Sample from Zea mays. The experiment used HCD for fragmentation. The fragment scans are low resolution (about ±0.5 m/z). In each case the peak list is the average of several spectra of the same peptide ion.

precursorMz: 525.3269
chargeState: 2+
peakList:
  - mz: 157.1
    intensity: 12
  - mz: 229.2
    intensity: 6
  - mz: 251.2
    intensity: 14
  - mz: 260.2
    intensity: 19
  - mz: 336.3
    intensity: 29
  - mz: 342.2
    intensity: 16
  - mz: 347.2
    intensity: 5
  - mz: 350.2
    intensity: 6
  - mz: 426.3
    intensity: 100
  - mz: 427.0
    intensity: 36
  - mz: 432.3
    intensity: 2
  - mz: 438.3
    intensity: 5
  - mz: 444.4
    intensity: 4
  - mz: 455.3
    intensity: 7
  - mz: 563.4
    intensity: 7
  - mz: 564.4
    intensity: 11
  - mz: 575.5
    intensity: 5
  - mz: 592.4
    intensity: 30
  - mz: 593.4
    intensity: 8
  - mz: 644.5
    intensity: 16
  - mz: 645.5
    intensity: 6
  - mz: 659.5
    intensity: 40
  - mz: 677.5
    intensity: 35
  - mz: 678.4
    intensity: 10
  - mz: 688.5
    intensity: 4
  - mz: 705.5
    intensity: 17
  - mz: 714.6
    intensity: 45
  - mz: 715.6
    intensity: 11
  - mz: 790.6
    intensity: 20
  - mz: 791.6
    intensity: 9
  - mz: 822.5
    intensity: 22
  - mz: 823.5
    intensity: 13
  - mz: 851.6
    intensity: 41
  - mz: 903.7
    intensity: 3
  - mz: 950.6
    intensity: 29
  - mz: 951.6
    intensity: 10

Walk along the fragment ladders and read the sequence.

The precursor ion at m/z 525.3269 carries charge 2+, so its neutral mass is 1048.639 Da.

y series, C-terminal end first, starting from the mass of water plus a proton (19.018):
y2 260.2: +241.2 = tentatively K/Q + L/I, order unknown
y ion 714.6: +454.4 = an unread stretch
y ion 851.6: +137.0 = H
y ion 950.6: +99.0 = V
Last y -> MH+ (whole peptide): 99.0 = V

b series (read from the N-terminus; start 1.007, a proton):
b ion 336.3: +335.3 = an unread stretch
b ion 563.4: +227.1 = tentatively A + R, or K/Q + V, or L/I + N, order unknown
b ion 677.5: +114.1 = N
b ion 790.6: +113.1 = L/I
b ion 903.7: +113.1 = L/I
Delta (MH+ - H2O - last b): 127.9 = K/Q

Putting the steps together: VVH[gap 227.1]NLL(K/Q). This is not a full sequence. I and L are not distinguished.

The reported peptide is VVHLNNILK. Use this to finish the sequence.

227.1 = LN (calculated 227.127)
Whole peptide: calculated 1048.639 Da, measured 1048.639.

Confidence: 99%
Fragment ions: 260.2 y2+, 714.6 y6+, 851.6 y7+, 426.3 y7++, 950.6 y8+, 336.3 b3+, 563.4 b5+, 677.5 b6+, 790.6 b7+, 903.7 b8+, 432.3 b4-NH3+, 659.5 b6-H2O+, 678.4 b6+ isotope, 715.6 y6+ isotope, 791.6 b7+ isotope, 951.6 y8+ isotope